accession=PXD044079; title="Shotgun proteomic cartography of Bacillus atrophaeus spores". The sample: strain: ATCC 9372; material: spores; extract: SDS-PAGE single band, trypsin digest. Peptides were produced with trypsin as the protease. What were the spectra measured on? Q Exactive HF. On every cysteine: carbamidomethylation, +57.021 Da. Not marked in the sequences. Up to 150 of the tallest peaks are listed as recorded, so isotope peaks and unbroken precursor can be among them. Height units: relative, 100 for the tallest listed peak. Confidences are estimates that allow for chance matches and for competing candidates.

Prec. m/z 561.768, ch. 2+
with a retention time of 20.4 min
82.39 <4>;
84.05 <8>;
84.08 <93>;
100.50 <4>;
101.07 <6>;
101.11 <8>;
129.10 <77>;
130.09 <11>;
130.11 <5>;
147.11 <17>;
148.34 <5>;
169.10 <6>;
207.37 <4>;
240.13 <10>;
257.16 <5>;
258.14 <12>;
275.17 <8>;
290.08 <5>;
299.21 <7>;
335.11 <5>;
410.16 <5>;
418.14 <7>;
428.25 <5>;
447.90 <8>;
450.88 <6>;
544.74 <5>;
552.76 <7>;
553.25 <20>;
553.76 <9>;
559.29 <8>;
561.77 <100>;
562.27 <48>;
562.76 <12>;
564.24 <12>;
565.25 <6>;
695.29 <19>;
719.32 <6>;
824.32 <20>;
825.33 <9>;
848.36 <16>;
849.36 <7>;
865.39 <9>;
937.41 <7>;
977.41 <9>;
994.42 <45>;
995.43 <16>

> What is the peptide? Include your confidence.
{"KGIEMCEQK": 0.99}

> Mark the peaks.
84.05 = Imm-E-H2O | 84.08 = Imm-K-NH3 | 101.07 = Imm-Q | 101.11 = a1 | 129.10 = y1-H2O | 130.09 = y1-NH3 | 130.11 = y1-H2O isotope | 147.11 = y1 | 169.10 = b2-NH3 | 257.16 = y2-H2O | 258.14 = y2-NH3 | 275.17 = y2 | 290.08 = int CE | 299.21 = b3 | 428.25 = b4 | 552.76 = precursor-H2O++ | 553.25 = precursor-NH3++ | 553.76 = precursor-NH3++ isotope | 559.29 = b5 | 561.77 = precursor++ | 562.27 = precursor++ isotope | 564.24 = y4 | 565.25 = y4 isotope | 695.29 = y5 | 719.32 = b6 | 824.32 = y6 | 825.33 = y6 isotope | 848.36 = b7 | 849.36 = b7 isotope | 937.41 = y7 | 977.41 = y8-NH3 | 994.42 = y8 | 995.43 = y8 isotope

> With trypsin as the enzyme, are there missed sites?
1, located after K1.

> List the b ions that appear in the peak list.
b3, b4, b5, b6 and b7.

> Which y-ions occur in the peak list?
y1, y2, y4, y5, y6, y7 and y8.